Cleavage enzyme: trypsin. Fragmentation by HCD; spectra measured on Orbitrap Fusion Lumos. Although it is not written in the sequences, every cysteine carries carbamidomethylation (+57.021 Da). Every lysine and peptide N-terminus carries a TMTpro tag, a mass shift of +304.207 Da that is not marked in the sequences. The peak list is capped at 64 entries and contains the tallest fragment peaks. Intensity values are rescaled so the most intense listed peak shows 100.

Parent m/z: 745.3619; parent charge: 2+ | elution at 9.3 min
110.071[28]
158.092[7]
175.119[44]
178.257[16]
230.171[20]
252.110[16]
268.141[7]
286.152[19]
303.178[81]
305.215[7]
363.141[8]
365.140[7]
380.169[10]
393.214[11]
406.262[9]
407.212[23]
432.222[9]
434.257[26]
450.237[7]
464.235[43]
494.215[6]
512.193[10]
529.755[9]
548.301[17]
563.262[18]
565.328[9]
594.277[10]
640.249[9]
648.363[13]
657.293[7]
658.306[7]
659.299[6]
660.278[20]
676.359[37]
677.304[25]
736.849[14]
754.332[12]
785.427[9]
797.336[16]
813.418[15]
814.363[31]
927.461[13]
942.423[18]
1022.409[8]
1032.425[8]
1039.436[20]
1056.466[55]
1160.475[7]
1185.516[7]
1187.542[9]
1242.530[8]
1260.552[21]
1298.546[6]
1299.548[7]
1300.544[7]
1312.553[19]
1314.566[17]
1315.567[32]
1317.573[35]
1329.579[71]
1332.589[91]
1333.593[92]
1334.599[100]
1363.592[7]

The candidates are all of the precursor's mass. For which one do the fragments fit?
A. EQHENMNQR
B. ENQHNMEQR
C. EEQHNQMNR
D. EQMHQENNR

Answer: B (ENQHNMEQR).

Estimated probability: 99%
Ions assigned: 110.071 -> immonium H, 158.092 -> y1-NH3, 175.119 -> y1, 252.110 -> int HN, 286.152 -> y2-NH3, 303.178 -> y2, 305.215 -> tag ion, 380.169 -> int NQH, 406.262 -> a1, 407.212 -> b4 2+, 432.222 -> y3, 434.257 -> b1, 464.235 -> b5 2+, 494.215 -> int NQHN, 512.193 -> int HNME, 529.755 -> b6 2+, 548.301 -> b2, 563.262 -> y4, 594.277 -> b7 2+, 648.363 -> a3, 658.306 -> b8 2+, 659.299 -> y5-H2O, 660.278 -> y5-NH3, 676.359 -> b3, 677.304 -> y5, 736.849 -> p-NH3 2+, 785.427 -> a4, 797.336 -> y6-NH3, 813.418 -> b4, 814.363 -> y6, 927.461 -> b5, 942.423 -> y7, 1039.436 -> y8-NH3, 1056.466 -> y8, 1187.542 -> b7